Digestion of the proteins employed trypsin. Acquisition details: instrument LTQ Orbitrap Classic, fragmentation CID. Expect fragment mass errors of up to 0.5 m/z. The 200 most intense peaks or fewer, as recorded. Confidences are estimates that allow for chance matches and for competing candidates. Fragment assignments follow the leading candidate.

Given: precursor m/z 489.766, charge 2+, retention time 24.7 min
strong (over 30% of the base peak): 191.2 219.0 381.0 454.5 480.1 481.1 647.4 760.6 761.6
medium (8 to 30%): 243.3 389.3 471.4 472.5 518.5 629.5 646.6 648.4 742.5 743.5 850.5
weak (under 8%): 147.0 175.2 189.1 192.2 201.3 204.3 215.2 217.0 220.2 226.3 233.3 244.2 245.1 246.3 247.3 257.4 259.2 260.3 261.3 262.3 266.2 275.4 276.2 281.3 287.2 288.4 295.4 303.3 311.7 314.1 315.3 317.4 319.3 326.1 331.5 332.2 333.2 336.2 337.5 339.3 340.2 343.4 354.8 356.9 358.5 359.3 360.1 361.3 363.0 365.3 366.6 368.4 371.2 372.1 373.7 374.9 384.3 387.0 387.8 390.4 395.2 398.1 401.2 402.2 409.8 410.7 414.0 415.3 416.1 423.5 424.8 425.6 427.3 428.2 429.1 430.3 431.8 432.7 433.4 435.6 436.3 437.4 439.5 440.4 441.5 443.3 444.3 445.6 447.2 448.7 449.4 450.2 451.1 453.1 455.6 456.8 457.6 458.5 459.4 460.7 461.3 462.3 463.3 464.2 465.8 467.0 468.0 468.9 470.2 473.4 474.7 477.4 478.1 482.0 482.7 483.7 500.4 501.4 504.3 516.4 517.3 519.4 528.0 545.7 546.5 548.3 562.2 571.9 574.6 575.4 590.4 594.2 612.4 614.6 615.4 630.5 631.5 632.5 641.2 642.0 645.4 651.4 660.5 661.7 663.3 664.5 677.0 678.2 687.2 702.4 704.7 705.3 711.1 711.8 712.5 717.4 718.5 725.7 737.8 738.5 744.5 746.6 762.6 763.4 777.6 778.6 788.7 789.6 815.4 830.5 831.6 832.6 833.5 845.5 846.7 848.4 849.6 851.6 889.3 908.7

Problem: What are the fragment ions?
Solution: y2+ +KK (275.4); y3+ +N (389.3); y4+ +E (518.5); y5+ +E (647.4); y6+ +L (760.6); y6++ (381.0); y7++ +F (454.5); b2+ +AF (219.0); b3+ +L (332.2); b4+ +E (461.3); b5+ +E (590.4); b7+ +NK (832.6); y4-H2O+ (500.4); y5-H2O+ (629.5); y6-H2O+ (742.5); y6-NH3+ (743.5); b4-H2O+ (443.3); b7-NH3+ (815.4); a2+ (191.2); parent-H2O++ (481.1); y3+ isotope (390.4); y4+ isotope (519.4); y5+ isotope (648.4); y6-NH3+ isotope (744.5); y6+ isotope (761.6); b7+ isotope (833.5)

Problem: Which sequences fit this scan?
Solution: AFLEENKK
Confidence: 99%
Lower-ranked matches: -

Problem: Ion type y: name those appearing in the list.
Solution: y2, y3, y4, y5, y6 and y7.

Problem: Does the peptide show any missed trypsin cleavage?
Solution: Missed cleavage count: 1; located after K7.

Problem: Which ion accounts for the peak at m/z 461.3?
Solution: Peak at m/z 461.3, assigned b4+: the first 4 residues (AFLE), charge 1+.

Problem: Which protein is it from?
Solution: Peptidyl-prolyl cis-trans isomerase (fklB_1, A0A174SLF1), residues 92 to 99; it is shared, with other genes numbering 1.